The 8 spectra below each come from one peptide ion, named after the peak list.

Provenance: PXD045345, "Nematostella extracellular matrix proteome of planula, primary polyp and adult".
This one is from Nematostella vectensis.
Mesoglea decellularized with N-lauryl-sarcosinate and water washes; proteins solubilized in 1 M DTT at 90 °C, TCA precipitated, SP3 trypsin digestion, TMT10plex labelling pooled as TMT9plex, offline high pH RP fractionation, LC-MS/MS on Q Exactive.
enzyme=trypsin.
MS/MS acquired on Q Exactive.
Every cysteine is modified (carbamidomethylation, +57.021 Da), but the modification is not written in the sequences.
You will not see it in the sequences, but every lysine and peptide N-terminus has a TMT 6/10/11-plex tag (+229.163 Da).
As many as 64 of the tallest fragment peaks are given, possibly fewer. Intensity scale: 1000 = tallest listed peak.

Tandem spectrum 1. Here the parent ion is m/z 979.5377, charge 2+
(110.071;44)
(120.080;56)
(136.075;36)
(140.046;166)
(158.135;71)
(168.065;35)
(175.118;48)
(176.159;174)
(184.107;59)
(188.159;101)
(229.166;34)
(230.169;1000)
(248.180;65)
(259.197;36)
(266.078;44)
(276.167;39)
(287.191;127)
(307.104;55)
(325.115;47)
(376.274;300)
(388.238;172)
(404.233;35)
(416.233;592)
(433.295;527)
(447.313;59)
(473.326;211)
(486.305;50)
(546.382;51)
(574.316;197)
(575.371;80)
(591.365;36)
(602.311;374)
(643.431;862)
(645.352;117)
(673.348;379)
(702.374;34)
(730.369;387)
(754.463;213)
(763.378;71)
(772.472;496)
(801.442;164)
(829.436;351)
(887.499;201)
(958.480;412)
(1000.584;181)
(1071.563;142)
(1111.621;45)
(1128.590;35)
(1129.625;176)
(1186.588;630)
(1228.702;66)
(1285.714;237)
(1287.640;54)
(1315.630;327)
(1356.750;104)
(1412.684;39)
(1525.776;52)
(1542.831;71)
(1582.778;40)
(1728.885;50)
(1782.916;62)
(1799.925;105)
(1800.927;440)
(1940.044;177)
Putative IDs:
- GEWAGVELDEPLGK, probability 99%
Precursor mass error: +2.4 ppm
From protein: CAP-Gly domain-containing protein (NEMVEDRAFT_v1g129078, A7SRR5)
Fragment ions: 230.169 is tag ion, 259.197 is a1, 287.191 is b1, 376.274 is y1, 388.238 is a2, 416.233 is b2, 433.295 is y2, 546.382 is y3, 574.316 is a3, 602.311 is b3, 643.431 is y4, 645.352 is a4, 673.348 is b4, 702.374 is a5, 730.369 is b5, 754.463 is y5-H2O, 772.472 is y5, 801.442 is a6, 829.436 is b6, 887.499 is y6, 958.480 is b7, 1000.584 is y7, 1071.563 is b8, 1111.621 is y8-H2O, 1129.625 is y8, 1186.588 is b9, 1228.702 is y9, 1285.714 is y10, 1287.640 is a10, 1315.630 is b10, 1356.750 is y11, 1412.684 is b11, 1525.776 is b12, 1542.831 is y12, 1582.778 is b13

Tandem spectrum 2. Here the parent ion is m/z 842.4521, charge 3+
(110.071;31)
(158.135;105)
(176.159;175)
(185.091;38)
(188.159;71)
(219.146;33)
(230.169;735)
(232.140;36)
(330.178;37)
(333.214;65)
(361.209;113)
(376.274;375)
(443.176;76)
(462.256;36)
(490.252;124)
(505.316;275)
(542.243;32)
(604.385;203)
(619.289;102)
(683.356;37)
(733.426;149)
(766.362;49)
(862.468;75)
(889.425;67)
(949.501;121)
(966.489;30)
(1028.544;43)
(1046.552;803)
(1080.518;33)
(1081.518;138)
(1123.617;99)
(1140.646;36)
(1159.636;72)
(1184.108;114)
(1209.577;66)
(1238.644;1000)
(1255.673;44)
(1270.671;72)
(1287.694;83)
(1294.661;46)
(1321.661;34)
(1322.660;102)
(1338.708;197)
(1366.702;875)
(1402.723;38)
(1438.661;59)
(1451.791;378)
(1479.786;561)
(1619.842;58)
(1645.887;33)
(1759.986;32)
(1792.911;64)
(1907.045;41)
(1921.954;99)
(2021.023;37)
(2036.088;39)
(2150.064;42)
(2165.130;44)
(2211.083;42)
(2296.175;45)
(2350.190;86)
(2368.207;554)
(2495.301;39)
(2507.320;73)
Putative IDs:
- MEEFKDQLPSEEVEK, probability 99%
Precursor mass error: +0.2 ppm
From protein: Stress-70 protein, mitochondrial (NEMVEDRAFT_v1g86017, A7RLN7)
Fragment ions: 185.091 is internal PS, 230.169 is tag ion, 333.214 is a1, 361.209 is b1, 376.274 is y1, 443.176 is internal PSEE, 462.256 is a2, 490.252 is b2, 505.316 is y2, 542.243 is internal PSEEV, 604.385 is y3, 619.289 is b3, 733.426 is y4, 766.362 is b4, 862.468 is y5, 949.501 is y6, 1028.544 is y7-H2O, 1046.552 is y7, 1123.617 is b5, 1159.636 is y8, 1238.644 is b6, 1270.671 is y9-NH3, 1287.694 is y9, 1338.708 is a7, 1366.702 is b7, 1402.723 is y10, 1451.791 is a8, 1479.786 is b8, 1759.986 is y11, 1792.911 is b11, 1907.045 is y12, 1921.954 is b12, 2021.023 is b13, 2036.088 is y13, 2150.064 is b14, 2165.130 is y14

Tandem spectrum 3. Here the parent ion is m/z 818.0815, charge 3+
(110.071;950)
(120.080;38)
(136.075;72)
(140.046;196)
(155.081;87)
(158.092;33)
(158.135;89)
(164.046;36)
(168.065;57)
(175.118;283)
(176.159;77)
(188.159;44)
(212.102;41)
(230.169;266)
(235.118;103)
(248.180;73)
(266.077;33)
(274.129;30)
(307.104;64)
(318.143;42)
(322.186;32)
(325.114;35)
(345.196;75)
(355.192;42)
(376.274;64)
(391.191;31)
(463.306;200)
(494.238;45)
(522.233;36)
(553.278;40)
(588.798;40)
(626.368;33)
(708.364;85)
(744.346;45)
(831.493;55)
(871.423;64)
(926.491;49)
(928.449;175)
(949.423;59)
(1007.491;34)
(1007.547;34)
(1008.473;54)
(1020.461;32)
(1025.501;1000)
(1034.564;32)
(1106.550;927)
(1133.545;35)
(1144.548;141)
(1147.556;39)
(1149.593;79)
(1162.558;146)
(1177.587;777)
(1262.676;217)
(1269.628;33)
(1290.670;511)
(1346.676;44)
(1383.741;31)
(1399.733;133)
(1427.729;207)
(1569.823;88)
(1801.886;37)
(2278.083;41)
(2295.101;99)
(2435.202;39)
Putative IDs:
- DKECDAIHPGYGFLSER, probability 99%
Precursor mass error: -1.3 ppm
From protein: Pyruvate carboxylase (NEMVEDRAFT_v1g159334, A7RIZ0)
Fragment ions: 110.071 is imm(H), 120.080 is imm(F), 136.075 is imm(Y), 155.081 is internal PG, 158.092 is y1-NH3, 175.118 is y1, 230.169 is tag ion, 235.118 is internal HP, 318.143 is internal PGY, 322.186 is internal AIH, 345.196 is b1, 391.191 is y3, 522.233 is internal PGYGF, 708.364 is y6, 831.493 is b3, 871.423 is y7, 928.449 is y8, 1007.491 is y9-H2O, 1008.473 is y9-NH3, 1025.501 is y9, 1106.550 is b5, 1144.548 is y10-H2O, 1149.593 is a6, 1162.558 is y10, 1177.587 is b6, 1262.676 is a7, 1290.670 is b7, 1346.676 is y12, 1399.733 is a8, 1427.729 is b8, 1801.886 is b12

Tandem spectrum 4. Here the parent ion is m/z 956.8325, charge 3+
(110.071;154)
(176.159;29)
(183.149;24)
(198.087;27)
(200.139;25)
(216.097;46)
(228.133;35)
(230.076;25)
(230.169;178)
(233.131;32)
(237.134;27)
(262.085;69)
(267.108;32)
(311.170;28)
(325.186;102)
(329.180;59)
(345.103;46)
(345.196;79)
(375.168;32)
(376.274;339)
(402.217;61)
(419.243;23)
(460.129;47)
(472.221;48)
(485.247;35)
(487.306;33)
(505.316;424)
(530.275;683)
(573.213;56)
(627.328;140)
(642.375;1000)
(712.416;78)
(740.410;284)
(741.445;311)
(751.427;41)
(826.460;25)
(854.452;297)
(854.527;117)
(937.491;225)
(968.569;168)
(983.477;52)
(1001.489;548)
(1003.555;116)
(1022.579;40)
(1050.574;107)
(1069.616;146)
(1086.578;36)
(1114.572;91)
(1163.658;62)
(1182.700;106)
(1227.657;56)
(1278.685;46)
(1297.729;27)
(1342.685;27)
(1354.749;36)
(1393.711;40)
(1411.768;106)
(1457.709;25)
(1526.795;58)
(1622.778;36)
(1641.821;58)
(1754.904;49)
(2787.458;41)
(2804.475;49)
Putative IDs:
- DGQPLNM(ox)ILDDGGDLTNLVHEK, probability 99%
Precursor mass error: +0.6 ppm
From protein: Adenosylhomocysteinase (NEMVEDRAFT_v1g234207, A7RME1)
Fragment ions: 110.071 is imm(H), 198.087 is internal TN-H2O, 200.139 is internal LN-CO, 216.097 is internal TN, 228.133 is internal LN, 230.076 is internal DGG, 230.169 is tag ion, 237.134 is internal VH, 262.085 is internal NM(ox), 267.108 is internal HE, 311.170 is internal LTN-H2O, 325.186 is internal PLN, 329.180 is internal LTN, 345.103 is internal DDGG, 345.196 is b1, 375.168 is internal LNM(ox), 376.274 is y1, 402.217 is b2, 472.221 is internal PLNM(ox), 487.306 is y2-H2O, 505.316 is y2, 530.275 is b3, 627.328 is b4, 642.375 is y3, 712.416 is a5, 740.410 is b5, 741.445 is y4, 826.460 is a6, 854.452 is b6, 854.527 is y5, 937.491 is b7-CH4SO, 968.569 is y6, 983.477 is b7-H2O, 1001.489 is b7, 1050.574 is b8-CH4SO, 1069.616 is y7, 1086.578 is a8, 1114.572 is b8, 1163.658 is b9-CH4SO, 1182.700 is y8, 1227.657 is b9, 1278.685 is b10-CH4SO, 1297.729 is y9, 1342.685 is b10, 1354.749 is y10, 1393.711 is b11-CH4SO, 1411.768 is y11, 1457.709 is b11, 1526.795 is y12, 1622.778 is b14-CH4SO, 1641.821 is y13, 1754.904 is y14

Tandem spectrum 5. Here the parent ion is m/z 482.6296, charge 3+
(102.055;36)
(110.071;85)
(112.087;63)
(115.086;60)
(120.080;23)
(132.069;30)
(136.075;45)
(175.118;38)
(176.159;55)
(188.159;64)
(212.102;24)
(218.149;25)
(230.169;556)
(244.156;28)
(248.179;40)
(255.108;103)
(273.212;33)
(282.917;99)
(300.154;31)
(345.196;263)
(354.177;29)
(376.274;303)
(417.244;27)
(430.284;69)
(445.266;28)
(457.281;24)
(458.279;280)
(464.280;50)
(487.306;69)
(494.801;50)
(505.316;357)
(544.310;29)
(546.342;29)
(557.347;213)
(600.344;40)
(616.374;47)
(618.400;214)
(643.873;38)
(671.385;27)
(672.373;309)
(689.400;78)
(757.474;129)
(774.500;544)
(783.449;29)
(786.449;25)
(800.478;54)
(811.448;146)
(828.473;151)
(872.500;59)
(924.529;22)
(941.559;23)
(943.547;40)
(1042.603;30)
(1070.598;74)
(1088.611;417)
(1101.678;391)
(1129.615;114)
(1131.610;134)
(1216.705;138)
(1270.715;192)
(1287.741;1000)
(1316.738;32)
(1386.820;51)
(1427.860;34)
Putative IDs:
- DIVDRLEK, probability 99%
Precursor mass error: +1.0 ppm
From protein: 2-oxoglutarate dehydrogenase complex component E1 (NEMVEDRAFT_v1g189628, A7SGK7)
Fragment ions: 102.055 is imm(E), 112.087 is imm(R-NH3), 230.169 is tag ion, 244.156 is y2-H2O++, 345.196 is b1, 376.274 is y1, 430.284 is a2, 445.266 is y5++, 458.279 is b2, 487.306 is y2-H2O, 494.801 is y6++, 505.316 is y2, 557.347 is b3, 618.400 is y3, 672.373 is b4, 757.474 is y4-NH3, 774.500 is y4, 800.478 is a5, 811.448 is b5-NH3, 828.473 is b5, 872.500 is y5-NH3, 924.529 is b6-NH3, 941.559 is b6, 1042.603 is a7, 1070.598 is b7, 1101.678 is y7

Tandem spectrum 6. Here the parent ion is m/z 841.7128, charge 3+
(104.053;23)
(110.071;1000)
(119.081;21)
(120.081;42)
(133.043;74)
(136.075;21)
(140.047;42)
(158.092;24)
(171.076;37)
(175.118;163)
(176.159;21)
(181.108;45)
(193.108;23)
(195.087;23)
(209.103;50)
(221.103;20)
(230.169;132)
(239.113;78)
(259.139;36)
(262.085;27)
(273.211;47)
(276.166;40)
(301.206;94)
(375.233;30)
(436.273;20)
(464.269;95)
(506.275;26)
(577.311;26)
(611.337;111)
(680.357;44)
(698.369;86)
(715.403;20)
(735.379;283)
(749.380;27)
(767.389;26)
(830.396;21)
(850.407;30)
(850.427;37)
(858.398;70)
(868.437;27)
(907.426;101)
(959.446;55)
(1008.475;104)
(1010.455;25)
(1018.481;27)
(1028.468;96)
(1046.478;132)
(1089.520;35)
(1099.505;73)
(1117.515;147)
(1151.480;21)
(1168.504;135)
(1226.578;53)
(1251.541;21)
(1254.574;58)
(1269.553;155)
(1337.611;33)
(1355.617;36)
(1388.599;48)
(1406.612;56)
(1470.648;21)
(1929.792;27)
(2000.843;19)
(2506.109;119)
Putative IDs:
- AYFSCTSAHTCTGDGTAMVTR, probability 99%
Precursor mass error: -1.0 ppm
From protein: succinate dehydrogenase (NEMVEDRAFT_v1g113343, A7SCJ3)
Fragment ions: 104.053 is imm(M), 110.071 is imm(H), 120.081 is imm(F), 133.043 is imm(C(cam)), 136.075 is imm(Y), 158.092 is y1-NH3, 175.118 is y1, 181.108 is internal AH-CO, 209.103 is internal AH, 221.103 is internal HT-H2O, 230.169 is tag ion, 239.113 is internal HT, 259.139 is y2-NH3, 262.085 is internal CT, 273.211 is a1, 276.166 is y2, 301.206 is b1, 375.233 is y3, 436.273 is a2, 464.269 is b2, 506.275 is y4, 577.311 is y5, 611.337 is b3, 680.357 is b4-H2O, 698.369 is b4, 735.379 is y7, 850.407 is y8, 858.398 is b5, 907.426 is y9, 959.446 is b6, 1008.475 is y10, 1018.481 is a7, 1028.468 is b7-H2O, 1046.478 is b7, 1089.520 is a8, 1099.505 is b8-H2O, 1117.515 is b8, 1151.480 is y11-NH3, 1168.504 is y11, 1226.578 is a9, 1251.541 is y12-H2O, 1254.574 is b9, 1269.553 is y12, 1337.611 is b10-H2O, 1355.617 is b10, 1388.599 is y13-H2O, 1406.612 is y13

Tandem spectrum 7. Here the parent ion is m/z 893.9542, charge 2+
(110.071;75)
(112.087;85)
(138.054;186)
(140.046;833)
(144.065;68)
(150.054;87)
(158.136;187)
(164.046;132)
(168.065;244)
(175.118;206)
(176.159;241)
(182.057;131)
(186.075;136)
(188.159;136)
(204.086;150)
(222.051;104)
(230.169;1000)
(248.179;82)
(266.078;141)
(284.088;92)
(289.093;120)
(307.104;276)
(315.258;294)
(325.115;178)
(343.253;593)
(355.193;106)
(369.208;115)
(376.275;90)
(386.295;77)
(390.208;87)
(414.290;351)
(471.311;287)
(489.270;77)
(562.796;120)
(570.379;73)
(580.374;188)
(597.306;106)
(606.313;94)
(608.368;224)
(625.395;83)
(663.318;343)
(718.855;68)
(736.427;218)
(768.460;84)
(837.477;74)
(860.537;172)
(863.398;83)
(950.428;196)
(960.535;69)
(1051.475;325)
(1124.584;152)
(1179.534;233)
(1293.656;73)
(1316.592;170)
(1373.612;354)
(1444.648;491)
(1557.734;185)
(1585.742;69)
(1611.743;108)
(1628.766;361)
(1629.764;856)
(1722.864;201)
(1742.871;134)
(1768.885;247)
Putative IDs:
- LAGHQTSAESWGTGR, probability 99%
Precursor mass error: -1.3 ppm
From protein: Large ribosomal subunit protein uL4 C-terminal domain-containing protein (NEMVEDRAFT_v1g237610, A7SZ61)
Fragment ions: 110.071 is imm(H), 112.087 is imm(R-NH3), 175.118 is y1, 230.169 is tag ion, 315.258 is a1, 343.253 is b1, 386.295 is a2, 390.208 is y4, 414.290 is b2, 471.311 is b3, 489.270 is b8-H2O++, 562.796 is b9++, 580.374 is a4, 597.306 is b10-H2O++, 606.313 is b10++, 608.368 is b4, 663.318 is y6, 718.855 is b12-H2O++, 736.427 is b5, 837.477 is b6, 863.398 is y8, 950.428 is y9, 1051.475 is y10, 1124.584 is b9, 1179.534 is y11, 1316.592 is y12, 1373.612 is y13, 1444.648 is y14

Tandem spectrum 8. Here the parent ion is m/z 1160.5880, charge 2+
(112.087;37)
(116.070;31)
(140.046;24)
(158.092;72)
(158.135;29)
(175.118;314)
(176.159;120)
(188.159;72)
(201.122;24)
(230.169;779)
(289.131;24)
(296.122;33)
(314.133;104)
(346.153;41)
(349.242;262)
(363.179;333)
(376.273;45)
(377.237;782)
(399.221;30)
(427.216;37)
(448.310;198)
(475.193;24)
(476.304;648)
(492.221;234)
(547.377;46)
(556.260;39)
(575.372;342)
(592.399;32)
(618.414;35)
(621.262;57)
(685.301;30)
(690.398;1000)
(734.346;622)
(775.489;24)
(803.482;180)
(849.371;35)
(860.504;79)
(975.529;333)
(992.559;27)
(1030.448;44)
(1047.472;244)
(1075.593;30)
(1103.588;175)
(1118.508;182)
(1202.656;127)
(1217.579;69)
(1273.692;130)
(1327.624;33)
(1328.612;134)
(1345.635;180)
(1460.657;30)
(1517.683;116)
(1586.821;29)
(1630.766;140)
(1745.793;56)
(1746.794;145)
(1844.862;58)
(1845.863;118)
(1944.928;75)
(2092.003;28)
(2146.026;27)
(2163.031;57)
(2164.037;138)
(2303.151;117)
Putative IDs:
- FVVDLGDQVAPTDIEEGMR, probability 99%
Precursor mass error: -0.2 ppm
From protein: 26S proteasome regulatory subunit 7 (NEMVEDRAFT_v1g189255, A7SFJ3)
Fragment ions: 112.087 is imm(R-NH3), 158.092 is y1-NH3, 175.118 is y1, 230.169 is tag ion, 289.131 is y2-NH3, 296.122 is internal PTD-H2O, 314.133 is internal PTD, 346.153 is y3-NH3, 349.242 is a1, 363.179 is y3, 377.237 is b1, 427.216 is internal PTDI, 448.310 is a2, 475.193 is y4-NH3, 476.304 is b2, 492.221 is y4, 547.377 is a3, 556.260 is internal PTDIE, 575.372 is b3, 621.262 is y5, 685.301 is internal PTDIEE, 690.398 is b4, 734.346 is y6, 775.489 is a5, 803.482 is b5, 849.371 is y7, 860.504 is b6, 975.529 is b7, 1030.448 is y9-NH3, 1047.472 is y9, 1075.593 is a8, 1103.588 is b8, 1118.508 is y10, 1202.656 is b9, 1217.579 is y11, 1273.692 is b10, 1327.624 is y12-H2O, 1328.612 is y12-NH3, 1345.635 is y12, 1460.657 is y13, 1517.683 is y14, 1586.821 is b13, 1630.766 is y15, 1745.793 is y16, 1844.862 is y17, 1845.863 is y17 isotope